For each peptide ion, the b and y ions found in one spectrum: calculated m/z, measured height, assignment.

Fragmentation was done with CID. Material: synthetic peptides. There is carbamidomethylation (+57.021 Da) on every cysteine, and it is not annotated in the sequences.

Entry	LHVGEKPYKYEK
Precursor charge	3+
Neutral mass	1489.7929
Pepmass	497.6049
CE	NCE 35
m/z|I|ion
251.150|38|b2
332.692|2|b6(2+)
350.219|15|b3
414.219|9|y6(2+)
439.219|2|y3
478.266|13|y7(2+)
536.283|8|b5
571.298|26|y9(2+)
608.330|1|b10(2+)
620.832|100|y10(2+)
664.378|5|b6
672.851|8|b11(2+)
689.362|6|y11(2+)
827.430|7|y6
END

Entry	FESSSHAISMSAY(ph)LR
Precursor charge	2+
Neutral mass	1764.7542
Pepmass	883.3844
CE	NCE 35
m/z|I|ion
277.118|3|b2
288.203|4|y2
364.150|7|b3
373.659|2|b7(2+)
430.201|7|b8(2+)
451.182|2|b4
454.191|3|y7(2+)
473.717|5|b9(2+)
510.733|5|y8(2+)
531.233|10|y3
538.214|17|b5
539.237|10|b10(2+)
546.251|58|y9(2+)
582.753|9|b11(2+)
602.270|45|y4
614.781|16|y10(2+)
618.272|4|b12(2+)
658.297|8|y11(2+)
675.273|20|b6
689.302|34|y5
701.813|13|y12(2+)
739.786|8|b13(2+)
745.329|34|y13(2+)
746.310|42|b7
809.850|17|y14(2+)
820.342|29|y6
859.394|68|b8
907.374|100|y7
946.427|8|b9
1020.458|48|y8
1077.467|10|b10
1091.495|49|y9
1164.499|5|b11
1228.554|14|y10
1235.536|4|b12
1315.586|8|y11
1402.619|6|y12
1478.566|3|b13
1489.651|4|y13
1591.650|8|b14
1618.693|5|y14
END

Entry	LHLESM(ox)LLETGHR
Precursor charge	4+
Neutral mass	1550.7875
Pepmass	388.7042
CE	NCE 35
m/z|I|ion
156.593|1|y2(2+)
157.421|1|y4(3+)
175.119|5|y1
185.103|2|y3(2+)
200.435|2|y5(3+)
235.627|4|y4(2+)
238.129|2|y6(3+)
247.142|3|b4(2+)
251.150|4|b2
275.824|12|y7(3+)
290.658|3|b5(2+)
300.148|13|y5(2+)
312.178|2|y2
324.836|16|y8(3+)
353.847|22|y9(3+)
356.690|58|y6(2+)
364.234|31|b3
369.199|5|y3
413.233|100|y7(2+)
420.718|13|b7(2+)
434.555|3|y11(3+)
459.899|2|b12(3+)
470.247|7|y4
477.260|5|b8(2+)
480.242|3|y12(3+)
486.750|7|y8(2+)
493.277|11|b4
530.266|3|y9(2+)
541.781|1|b9(2+)
580.309|5|b5
594.788|1|y10(2+)
599.290|7|y5
620.816|3|b11(2+)
727.344|10|b6
840.428|2|b7
END

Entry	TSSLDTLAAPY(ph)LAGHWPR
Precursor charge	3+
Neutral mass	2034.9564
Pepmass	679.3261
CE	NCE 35
m/z|I|ion
276.119|1|b3
298.159|2|y4(2+)
389.203|2|b4
458.251|1|y3
504.230|5|b5
588.771|12|y9(2+)
624.290|24|y10(2+)
652.331|7|y5
659.808|64|y11(2+)
716.350|19|y12(2+)
718.362|4|b7
766.874|18|y13(2+)
789.399|4|b8
789.864|2|b15(2+)
824.388|61|y14(2+)
860.436|2|b9
880.930|26|y15(2+)
882.903|1|b16(2+)
924.446|100|y16(2+)
967.962|4|y17(2+)
1176.535|3|y9
1247.572|1|y10
END

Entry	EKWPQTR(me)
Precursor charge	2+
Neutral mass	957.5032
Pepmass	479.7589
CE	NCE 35
m/z|I|ion
189.135|2|y1
258.145|9|b2
290.182|2|y2
351.190|12|y5(2+)
415.238|9|y6(2+)
418.241|3|y3
444.224|42|b3
515.294|100|y4
701.373|82|y5
770.383|1|b6
END